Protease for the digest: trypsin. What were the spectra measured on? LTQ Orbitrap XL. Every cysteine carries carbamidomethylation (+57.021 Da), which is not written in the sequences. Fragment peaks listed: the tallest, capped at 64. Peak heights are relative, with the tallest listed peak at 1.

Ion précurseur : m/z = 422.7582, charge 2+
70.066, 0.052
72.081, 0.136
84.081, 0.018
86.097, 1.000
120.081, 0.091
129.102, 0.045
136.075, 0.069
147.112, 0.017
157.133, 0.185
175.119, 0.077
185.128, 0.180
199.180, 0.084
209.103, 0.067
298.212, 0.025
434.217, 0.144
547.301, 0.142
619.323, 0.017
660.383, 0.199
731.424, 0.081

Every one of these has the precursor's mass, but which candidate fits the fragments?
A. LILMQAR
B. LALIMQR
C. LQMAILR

LALIMQR (B). b and y ions matched to peaks: 2 for A, 7 for B and 2 for C.

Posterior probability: 0.99
What each peak is: 86.097 is imm L/I, 660.383 is y5, 157.133 is a2, 185.128 is b2, 434.217 is y3, 547.301 is y4, 731.424 is y6, 175.119 is y1, 298.212 is b3